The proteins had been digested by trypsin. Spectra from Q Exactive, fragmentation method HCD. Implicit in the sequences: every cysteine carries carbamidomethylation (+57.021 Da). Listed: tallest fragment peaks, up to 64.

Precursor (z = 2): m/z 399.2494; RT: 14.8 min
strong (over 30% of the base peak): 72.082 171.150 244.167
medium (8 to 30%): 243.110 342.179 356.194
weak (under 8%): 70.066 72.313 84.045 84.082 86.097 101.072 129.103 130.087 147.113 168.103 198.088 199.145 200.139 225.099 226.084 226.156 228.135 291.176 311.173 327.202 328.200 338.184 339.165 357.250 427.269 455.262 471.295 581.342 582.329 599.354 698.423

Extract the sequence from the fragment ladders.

The uncharged mass of the precursor at m/z 399.2494 (2+) is 796.484 Da.

y ladder, starting at 19.018 for water plus a proton, read from the C-terminus:
y1 147.113: +128.095 = K
y2 244.167: +97.054 = P
y3 357.250: +113.083 = L/I
y4 471.295: +114.045 = N
y5 599.354: +128.059 = Q
y6 698.423: +99.069 = V
From: last y ion; to: whole peptide (MH+); difference: 99.07 = V

b ions in order from the N-terminus, measured from a proton (1.007):
b2 199.145: +198.138 = tentatively V + V
b3 327.202: +128.057 = Q

The peptide that matches is VVQNIPK, with a calculated mass of 796.481 Da. These steps cannot tell L from I.

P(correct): 0.99
Ions assigned: 72.082: Imm-V; 171.150: a2; 244.167: y2; 243.110: QN internal; 342.179: VQN internal; 356.194: QNI internal; 86.097: Imm-L/I; 199.145: b2; 228.135: VQ internal; 582.329: y5-NH3; 599.354: y5; 70.066: Imm-P; 226.156: y2-H2O; 147.113: y1; 101.072: Imm-Q; 129.103: y1-H2O; 84.082: Imm-K-NH3; 357.250: y3; 200.139: VQ-CO internal; 698.423: y6; 471.295: y4; 84.045: Imm-Q-NH3; 455.262: VQNI internal; 130.087: y1-NH3; 327.202: b3